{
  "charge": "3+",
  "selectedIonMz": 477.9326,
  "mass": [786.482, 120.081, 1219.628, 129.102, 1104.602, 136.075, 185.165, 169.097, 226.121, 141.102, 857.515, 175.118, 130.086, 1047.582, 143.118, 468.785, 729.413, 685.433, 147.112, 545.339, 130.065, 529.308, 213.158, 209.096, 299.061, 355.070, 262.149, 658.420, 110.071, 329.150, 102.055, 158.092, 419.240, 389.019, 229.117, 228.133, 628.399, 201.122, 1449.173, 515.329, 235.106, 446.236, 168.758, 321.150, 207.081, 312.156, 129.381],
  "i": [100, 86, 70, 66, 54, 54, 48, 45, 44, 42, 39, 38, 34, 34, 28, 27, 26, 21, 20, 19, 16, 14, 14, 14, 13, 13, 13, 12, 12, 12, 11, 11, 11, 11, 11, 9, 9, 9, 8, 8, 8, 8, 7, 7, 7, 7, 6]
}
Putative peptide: IVDGPEYIKLER, probability 99%
Chemical formula: C65H106N16O20; Precursor mass error: -0.7 ppm; Share of listed intensity explained: 31%; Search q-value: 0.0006; Protein: Antitoxin component YwqK of the YwqJK toxin-antitoxin module (SAMN05444388_10951, A0A1M5RYM3); Protein positions: 582-593; Neutral mass: 1430.776 Da; Order not fixed by the main ion series: I1-V2, P5-Y7, K9-E11
What each peak is: E immonium at 102.055 | Y immonium at 136.075 | y1-17 at 158.092 | y1 at 175.118 | a2 at 185.165 | b2 at 213.158 | y4 at 545.339 | y5 at 658.420 | y8 at 1047.582 | y9 at 1104.602 | y10 at 1219.628

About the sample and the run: Organism of origin: Flavobacterium johnsoniae. The sample: strain: CJ1827 (streptomycin-resistant derivative of ATCC 17061); material: cell lysate; medium: Casitone Yeast Extract (CYE); extract: anti-GFP co-immunoprecipitation after DSSO cross-linking. Cleaved with trypsin. Spectrometer: Q Exactive Plus. Peaks come from MaxQuant's processed lists, in which most multiply charged fragments are given as 1+.